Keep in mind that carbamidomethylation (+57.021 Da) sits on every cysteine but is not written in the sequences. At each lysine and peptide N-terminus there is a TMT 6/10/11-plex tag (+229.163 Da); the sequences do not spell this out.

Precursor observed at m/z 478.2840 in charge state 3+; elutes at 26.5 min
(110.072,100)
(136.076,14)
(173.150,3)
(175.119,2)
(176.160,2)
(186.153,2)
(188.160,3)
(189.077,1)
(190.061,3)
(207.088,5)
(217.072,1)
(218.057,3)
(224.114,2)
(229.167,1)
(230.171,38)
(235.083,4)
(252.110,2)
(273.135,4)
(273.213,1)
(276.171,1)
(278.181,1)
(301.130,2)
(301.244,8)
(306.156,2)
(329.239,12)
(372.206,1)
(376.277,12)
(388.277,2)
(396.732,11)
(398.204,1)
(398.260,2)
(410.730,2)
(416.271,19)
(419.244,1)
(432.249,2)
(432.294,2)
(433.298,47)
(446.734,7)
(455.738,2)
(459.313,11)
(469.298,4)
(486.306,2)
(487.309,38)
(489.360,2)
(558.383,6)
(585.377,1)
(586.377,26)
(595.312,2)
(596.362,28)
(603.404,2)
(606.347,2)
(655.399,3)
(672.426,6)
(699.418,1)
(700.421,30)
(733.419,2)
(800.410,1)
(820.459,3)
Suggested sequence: VSAVNHYGK
Probability correct: 0.99
Modified residues: only the fixed ones
Calculated mass: 1431.8240 Da
Precursor error: +4.3 ppm
Matched intensity: 84%
Bond coverage: 8 of 8
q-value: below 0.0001
Precursor neutral mass: 1431.830 Da
Marked peaks:
mz,ion
110.072,imm. H
136.076,imm. Y
224.114,NH-CO internal
230.171,intact tag
252.110,NH internal
273.135,HY-CO internal
301.130,HY internal
301.244,a1
329.239,b1
376.277,y1
388.277,a2
398.260,b2-H2O
410.730,b6-NH3++
416.271,b2
419.244,b6++
433.298,y2
459.313,a3
469.298,b3-H2O
487.309,b3
558.383,a4
586.377,b4
596.362,y3
672.426,a5
700.421,b5
733.419,y4
820.459,b6-NH3

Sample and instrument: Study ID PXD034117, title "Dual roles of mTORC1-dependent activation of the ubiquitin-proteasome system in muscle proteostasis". The sample was taken from Mus musculus. Gastrocnemius or tibialis anterior lysed in SDC, trypsin digested, TMT 10-plex labeled, high-pH fractionated into 12 fractions; nanoLC (EASY-nLC 1000, C18, 90 min gradient) on Q Exactive HF, HCD. Recorded for this sample: material: skeletal muscle. Digestion protease: trypsin. The mass spectrometer used for acquisition was Q Exactive HF.